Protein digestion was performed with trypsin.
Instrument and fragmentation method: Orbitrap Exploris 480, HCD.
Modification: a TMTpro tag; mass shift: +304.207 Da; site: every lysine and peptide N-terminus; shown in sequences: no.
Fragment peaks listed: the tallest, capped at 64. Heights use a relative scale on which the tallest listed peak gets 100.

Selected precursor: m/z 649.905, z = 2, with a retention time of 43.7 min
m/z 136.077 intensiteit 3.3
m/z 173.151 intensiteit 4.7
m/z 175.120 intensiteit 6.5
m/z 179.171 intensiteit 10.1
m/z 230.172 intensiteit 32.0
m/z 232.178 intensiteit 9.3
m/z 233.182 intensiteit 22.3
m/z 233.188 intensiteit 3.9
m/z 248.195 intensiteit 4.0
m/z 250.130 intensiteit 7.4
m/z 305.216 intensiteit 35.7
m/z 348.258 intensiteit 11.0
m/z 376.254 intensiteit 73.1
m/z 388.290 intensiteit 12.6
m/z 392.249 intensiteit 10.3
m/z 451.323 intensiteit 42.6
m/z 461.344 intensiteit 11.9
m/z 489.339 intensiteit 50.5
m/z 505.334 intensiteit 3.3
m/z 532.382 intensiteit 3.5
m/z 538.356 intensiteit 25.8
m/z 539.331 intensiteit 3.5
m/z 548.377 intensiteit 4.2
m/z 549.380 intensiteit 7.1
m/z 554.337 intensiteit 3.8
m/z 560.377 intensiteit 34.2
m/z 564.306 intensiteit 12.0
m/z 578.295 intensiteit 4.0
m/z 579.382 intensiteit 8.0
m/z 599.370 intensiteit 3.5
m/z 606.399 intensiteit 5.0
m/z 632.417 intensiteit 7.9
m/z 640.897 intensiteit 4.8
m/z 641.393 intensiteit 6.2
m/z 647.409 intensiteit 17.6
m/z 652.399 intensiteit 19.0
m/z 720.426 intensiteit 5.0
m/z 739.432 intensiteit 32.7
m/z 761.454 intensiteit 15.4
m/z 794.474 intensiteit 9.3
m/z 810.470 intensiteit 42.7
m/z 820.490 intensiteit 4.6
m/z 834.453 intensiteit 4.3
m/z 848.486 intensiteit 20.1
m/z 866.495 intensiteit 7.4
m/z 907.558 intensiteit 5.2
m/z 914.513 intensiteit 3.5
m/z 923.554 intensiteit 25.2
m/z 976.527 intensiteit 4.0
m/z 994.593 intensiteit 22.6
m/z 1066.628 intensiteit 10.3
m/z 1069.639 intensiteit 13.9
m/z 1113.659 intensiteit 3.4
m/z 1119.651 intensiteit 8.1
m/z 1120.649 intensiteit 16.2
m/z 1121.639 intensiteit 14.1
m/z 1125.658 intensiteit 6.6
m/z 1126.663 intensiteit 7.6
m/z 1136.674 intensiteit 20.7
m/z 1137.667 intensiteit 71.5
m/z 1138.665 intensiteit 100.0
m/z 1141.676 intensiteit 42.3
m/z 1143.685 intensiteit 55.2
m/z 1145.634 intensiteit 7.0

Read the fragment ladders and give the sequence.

The 2+ precursor ion, m/z 649.905, has neutral mass 1297.795 Da.

y ions in order from the C-terminus, measured from water plus a proton (19.018):
y1 451.323: +432.305 = K(+304.21)
y2 538.356: +87.033 = S
y3 652.399: +114.043 = N
y4 739.432: +87.033 = S
y5 810.470: +71.038 = A
y6 923.554: +113.084 = L/I
Beyond the last y ion, up to the whole peptide (MH+): 375.25 = A with the terminal +304.21

b ladder (N-terminus first), start = proton (1.007):
b1 376.254: +375.247 = A with the terminal +304.21
b2 489.339: +113.085 = L/I
b3 560.377: +71.038 = A
b4 647.409: +87.032 = S
b5 761.454: +114.045 = N
b6 848.486: +87.032 = S
Mass difference, last b ion to MH+ minus H2O: 432.31 = K(+304.21)

Peptide: AIASNSK | calculated mass: 1297.785 Da. The ladders do not distinguish L from I.

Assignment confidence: 0.99
Annotation: 305.216 intact tag, 348.258 a1, 376.254 b1, 451.323 y1, 461.344 a2, 489.339 b2, 532.382 a3, 538.356 y2, 560.377 b3, 640.897 prec-H2O^2, 641.393 prec-NH3^2, 647.409 b4, 652.399 y3, 739.432 y4, 761.454 b5, 810.470 y5, 820.490 a6, 848.486 b6, 923.554 y6